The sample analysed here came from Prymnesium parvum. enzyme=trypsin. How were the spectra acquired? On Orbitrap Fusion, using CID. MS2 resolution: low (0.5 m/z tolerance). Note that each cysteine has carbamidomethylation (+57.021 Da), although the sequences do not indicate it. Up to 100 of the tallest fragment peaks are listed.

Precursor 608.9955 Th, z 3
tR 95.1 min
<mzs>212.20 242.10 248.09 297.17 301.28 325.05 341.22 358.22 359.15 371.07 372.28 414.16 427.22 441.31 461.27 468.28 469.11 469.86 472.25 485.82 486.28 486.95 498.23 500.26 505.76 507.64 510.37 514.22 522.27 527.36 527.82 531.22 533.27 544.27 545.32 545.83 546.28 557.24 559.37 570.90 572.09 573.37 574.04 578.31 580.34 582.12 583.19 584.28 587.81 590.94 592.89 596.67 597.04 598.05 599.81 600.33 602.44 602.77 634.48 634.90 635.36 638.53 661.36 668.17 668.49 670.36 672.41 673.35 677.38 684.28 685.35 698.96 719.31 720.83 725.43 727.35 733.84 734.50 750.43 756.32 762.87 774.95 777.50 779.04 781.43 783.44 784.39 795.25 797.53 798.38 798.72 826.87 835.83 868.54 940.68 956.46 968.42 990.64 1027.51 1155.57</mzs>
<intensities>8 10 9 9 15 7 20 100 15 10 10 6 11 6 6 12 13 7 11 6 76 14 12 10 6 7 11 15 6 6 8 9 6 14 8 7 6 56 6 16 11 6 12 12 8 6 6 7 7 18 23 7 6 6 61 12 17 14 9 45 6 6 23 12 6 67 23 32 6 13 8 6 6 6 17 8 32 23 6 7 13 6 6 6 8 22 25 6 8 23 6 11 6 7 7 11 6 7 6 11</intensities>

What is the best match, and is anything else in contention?
1) DGSVLNVVTAAQLAQPNK [very strong, 99%]

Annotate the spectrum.
y3 = 358.22; y4 = 486.28; y5 = 557.24; y6 = 670.36; y7 = 798.38; y11 2+ = 570.90; y13 2+ = 677.38; y14 2+ = 733.84; y16 2+ = 826.87; b5 = 472.25; b8 = 784.39; b10 = 956.46; b11 = 1027.51; b11 2+ = 514.22; b12 = 1155.57; b12 2+ = 578.31; b13 2+ = 634.90; y4-H2O = 468.28; y7-NH3 = 781.43; b3-H2O = 242.10; b14-H2O 2+ = 661.36

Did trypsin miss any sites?
No site was missed.

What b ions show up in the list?
b5, b8, b10, b11, b12 and b13.